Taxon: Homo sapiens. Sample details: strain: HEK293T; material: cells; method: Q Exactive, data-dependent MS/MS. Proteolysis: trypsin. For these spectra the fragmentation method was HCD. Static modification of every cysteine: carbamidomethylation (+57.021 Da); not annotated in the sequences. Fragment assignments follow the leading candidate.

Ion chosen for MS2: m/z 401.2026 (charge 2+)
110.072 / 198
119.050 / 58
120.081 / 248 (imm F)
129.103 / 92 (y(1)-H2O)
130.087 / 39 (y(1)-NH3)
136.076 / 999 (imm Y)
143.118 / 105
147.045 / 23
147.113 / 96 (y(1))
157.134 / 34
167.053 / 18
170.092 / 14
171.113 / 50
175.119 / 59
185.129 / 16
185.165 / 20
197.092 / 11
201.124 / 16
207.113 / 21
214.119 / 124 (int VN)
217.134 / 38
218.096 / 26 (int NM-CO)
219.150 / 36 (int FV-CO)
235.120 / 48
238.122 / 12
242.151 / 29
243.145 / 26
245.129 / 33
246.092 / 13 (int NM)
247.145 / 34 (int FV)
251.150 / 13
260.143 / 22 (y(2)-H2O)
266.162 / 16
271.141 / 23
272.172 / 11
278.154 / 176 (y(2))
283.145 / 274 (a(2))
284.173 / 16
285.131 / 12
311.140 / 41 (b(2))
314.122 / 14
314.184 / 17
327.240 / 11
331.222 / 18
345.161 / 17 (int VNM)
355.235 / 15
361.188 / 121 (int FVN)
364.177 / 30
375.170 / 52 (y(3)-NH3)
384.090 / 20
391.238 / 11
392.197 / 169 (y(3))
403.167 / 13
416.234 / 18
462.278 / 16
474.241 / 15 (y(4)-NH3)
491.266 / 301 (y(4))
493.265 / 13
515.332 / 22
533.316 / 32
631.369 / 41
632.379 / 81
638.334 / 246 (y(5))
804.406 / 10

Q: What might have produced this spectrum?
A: {"YFVNMK": 0.99}
Apparently also in the isolation window: AVVAALMK (2+, m/z 401.75): 171.113 [b(2)]; 391.238 [y(3)]; 462.278 [y(4)]; 533.316 [y(5)]; 632.379 [y(6)]